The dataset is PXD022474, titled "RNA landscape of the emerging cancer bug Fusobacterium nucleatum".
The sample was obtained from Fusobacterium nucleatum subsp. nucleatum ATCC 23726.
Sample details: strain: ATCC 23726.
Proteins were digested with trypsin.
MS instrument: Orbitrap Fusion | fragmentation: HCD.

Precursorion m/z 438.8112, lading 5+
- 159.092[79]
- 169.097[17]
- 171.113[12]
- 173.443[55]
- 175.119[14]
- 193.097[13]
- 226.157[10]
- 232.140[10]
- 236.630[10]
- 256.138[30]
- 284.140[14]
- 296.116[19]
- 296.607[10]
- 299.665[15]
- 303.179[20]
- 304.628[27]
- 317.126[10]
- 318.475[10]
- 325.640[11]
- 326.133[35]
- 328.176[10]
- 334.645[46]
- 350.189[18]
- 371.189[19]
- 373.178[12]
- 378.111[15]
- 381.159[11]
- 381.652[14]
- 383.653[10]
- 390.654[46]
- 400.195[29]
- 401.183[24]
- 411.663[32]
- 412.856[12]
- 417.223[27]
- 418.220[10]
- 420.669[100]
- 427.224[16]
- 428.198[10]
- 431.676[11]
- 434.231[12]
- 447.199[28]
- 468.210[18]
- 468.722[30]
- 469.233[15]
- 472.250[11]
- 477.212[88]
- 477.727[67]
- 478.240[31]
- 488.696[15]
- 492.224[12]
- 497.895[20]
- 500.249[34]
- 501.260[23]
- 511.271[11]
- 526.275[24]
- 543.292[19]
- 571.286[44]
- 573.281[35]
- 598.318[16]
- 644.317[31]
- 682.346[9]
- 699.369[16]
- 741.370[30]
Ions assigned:
ion	m/z
y1 +R	175.119
y2 +G	232.140
y3 +A	303.179
y4 +N	417.223
y8++	420.669
y9++ +L	477.212
b6	699.369
b6++	350.189
b8++ +PA	434.231
b10++ +SP	526.275
y4-NH3	400.195
y8-H2O++	411.663
y9-H2O++	468.210
b6-NH3	682.346
b9-NH3++	469.233
a2	171.113
internal PKKED	598.318
immonium W	159.092
Best hit: TPKKEDPASPWLGDNVNAGR + a calcium ion in place of two protons (+37.947 Da) (site open)
Probability: 40%